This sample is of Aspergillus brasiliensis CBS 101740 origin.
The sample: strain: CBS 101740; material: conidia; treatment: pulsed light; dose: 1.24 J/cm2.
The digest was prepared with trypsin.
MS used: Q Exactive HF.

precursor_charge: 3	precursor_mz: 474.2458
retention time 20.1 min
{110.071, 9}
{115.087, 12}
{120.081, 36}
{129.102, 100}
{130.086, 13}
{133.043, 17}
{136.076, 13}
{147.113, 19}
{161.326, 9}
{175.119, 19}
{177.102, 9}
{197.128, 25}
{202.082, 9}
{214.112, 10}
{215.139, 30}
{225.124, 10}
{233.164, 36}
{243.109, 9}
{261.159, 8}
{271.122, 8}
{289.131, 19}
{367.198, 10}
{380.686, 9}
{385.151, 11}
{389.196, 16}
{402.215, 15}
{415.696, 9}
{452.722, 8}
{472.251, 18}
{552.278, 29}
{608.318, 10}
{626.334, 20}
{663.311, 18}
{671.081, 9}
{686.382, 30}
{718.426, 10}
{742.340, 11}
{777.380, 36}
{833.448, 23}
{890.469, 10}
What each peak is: 147.113 = y1+, 367.198 = y3+, 552.278 = y5+, 777.380 = y7+, 389.196 = y7++, 890.469 = y8+, 129.102 = y1-H2O+, 130.086 = y1-NH3+, 663.311 = y6-NH3+, 380.686 = y7-NH3++, 225.124 = b2-H2O+, 385.151 = b3-H2O+, 626.334 = b5-H2O+, 215.139 = a2+, 243.109 = GQG internal, 402.215 = LC(+57.02)K internal, 133.043 = imm. C(cam), 136.076 = imm. Y
ID: ELC(+57.02)KLPQGQGYK (prob. 90%)
Modifications: carbamidomethylation on C3
Intensity explained: 53%
Cleavages seen: 5 of 11
From protein: Peptidyl-prolyl cis-trans isomerase (ASPBRDRAFT_42598, A0A1L9UMX5)
Residues the ladder does not order: E1-K4, P6-Q7, G8-Q9, G10-Y11